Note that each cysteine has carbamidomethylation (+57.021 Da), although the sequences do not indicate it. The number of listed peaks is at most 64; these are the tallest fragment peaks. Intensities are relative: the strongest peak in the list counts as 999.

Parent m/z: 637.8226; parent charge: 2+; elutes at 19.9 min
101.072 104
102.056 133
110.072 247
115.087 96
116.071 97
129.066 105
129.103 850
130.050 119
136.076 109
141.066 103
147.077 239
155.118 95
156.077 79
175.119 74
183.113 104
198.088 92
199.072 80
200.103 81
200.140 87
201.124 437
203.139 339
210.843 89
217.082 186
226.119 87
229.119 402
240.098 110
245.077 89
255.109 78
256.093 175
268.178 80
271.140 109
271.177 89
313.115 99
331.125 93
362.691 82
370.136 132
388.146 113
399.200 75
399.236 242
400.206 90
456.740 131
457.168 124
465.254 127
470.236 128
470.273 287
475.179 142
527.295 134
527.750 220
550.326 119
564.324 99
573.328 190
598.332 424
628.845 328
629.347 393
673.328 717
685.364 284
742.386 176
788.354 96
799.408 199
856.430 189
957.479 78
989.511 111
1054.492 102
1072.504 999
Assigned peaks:
  203.139 y2 +LA
  200.140 b2 +KA
  271.177 b3 +A
  399.236 b5 +GA
  470.273 b6 +A
  527.295 b7 +G
  598.332 b8 +A
  685.364 b9 +S
  742.386 b10 +G
  799.408 b11 +G
  400.206 b11(2+)
  856.430 b12 +G
  957.479 b13 +T
  1072.504 b14 +D
  183.113 b2-NH3
  362.691 b10-H2O(2+)
  470.236 b13-H2O(2+)
  1054.492 b14-H2O
  527.750 b14-H2O(2+)
  200.103 internal AAG
  271.140 internal AAGA
  331.125 internal GGTD
Best candidate: KAAGAAGASGGGTDLA [99%]
Modifications: none; Chemical formula: C51H87N17O21; Theoretical neutral mass: 1273.6262 Da; Intensity explained: 38%; Neutral mass: 1273.631 Da; Residues the ladder does not order: K1-A2, G4-A5, L15-A16

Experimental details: Biological source: Macrostomum lignano. The sample: strain: DV1; material: tail tissue; extract: deglycosylated. Cleaved with Lys-N. Fragmentation by HCD; spectra measured on Q Exactive.